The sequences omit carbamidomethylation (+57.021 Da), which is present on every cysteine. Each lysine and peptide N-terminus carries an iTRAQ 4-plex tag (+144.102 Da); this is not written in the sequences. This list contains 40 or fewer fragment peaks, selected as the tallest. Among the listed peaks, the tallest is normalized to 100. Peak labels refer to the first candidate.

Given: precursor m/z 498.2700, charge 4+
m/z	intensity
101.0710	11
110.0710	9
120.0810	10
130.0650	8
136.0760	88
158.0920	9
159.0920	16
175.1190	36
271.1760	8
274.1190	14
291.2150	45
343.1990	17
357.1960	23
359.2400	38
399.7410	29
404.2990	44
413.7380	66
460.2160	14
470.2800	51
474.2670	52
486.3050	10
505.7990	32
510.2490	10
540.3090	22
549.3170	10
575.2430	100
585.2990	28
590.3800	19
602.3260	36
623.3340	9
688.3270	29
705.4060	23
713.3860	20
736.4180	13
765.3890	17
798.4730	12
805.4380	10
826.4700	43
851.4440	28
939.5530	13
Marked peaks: 101.07 is immonium Q; 136.08 is immonium Y; 158.09 is y1-NH3; 159.09 is immonium W; 175.12 is y1; 271.18 is y2-NH3; 357.20 is b4++; 359.24 is y3; 413.74 is b5++; 470.28 is b6++; 474.27 is y4; 505.80 is b7++; 540.31 is b8-H2O++; 549.32 is b8++; 585.30 is y5-NH3; 602.33 is y5; 713.39 is b4; 765.39 is y6; 798.47 is a5; 826.47 is b5; 939.55 is b6
Proposed sequence: REPWLLASQYQDAIR
Conf.: 99%
Modifications: only the fixed ones
Monoisotopic mass: 1989.0554 Da
Matched intensity: 59%
Backbone bonds with an ion: 10 of 14
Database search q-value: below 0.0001
Taxon: Mus musculus

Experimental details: Organism: Mus musculus. Recorded for this sample: material: sperm; itraq mix: Cmtm4 knockout and wild type. Proteins were proteolysed with trypsin. Instrument of acquisition: Q Exactive.